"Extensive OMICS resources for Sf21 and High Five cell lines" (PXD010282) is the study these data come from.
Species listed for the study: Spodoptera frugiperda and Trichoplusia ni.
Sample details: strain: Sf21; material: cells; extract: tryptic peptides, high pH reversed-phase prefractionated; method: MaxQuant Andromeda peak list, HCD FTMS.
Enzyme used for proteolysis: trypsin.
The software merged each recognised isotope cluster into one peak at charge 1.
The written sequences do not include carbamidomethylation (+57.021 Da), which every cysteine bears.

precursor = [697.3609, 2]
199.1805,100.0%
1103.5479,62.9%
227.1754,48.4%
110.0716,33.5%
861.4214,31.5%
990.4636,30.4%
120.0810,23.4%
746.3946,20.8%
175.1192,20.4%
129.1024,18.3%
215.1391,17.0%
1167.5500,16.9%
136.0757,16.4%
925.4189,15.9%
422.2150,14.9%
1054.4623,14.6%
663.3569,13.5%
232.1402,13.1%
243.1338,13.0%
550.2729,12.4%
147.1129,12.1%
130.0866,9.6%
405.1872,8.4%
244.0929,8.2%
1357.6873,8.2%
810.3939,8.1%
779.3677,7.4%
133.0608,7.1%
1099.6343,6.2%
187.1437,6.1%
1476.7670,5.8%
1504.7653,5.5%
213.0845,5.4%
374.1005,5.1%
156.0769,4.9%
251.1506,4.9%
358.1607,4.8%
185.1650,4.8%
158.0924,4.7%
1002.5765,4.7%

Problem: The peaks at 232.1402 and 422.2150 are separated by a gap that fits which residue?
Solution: The gap comes to 190.0748. The residue that fits is tryptophan (W) with oxidation to kynurenine, residue mass 190.0742.

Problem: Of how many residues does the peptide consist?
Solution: It contains 11 residues.

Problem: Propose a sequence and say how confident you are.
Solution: IILEDM(+15.99)LQW(+3.99)GR, probability 90%

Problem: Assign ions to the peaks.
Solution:
* 158.0924 = y1-17
* 175.1192 = y1
* 199.1805 = a2
* 215.1391 = int. LE-28
* 227.1754 = b2
* 232.1402 = y2
* 243.1338 = int. LE
* 358.1607 = int. LED
* 405.1872 = y3-17
* 422.2150 = y3
* 550.2729 = y4
* 663.3569 = y5
* 746.3946 = y6-64
* 810.3939 = y6
* 861.4214 = y7-64
* 925.4189 = y7
* 990.4636 = y8-64
* 1054.4623 = y8
* 1103.5479 = y9-64
* 1167.5500 = y9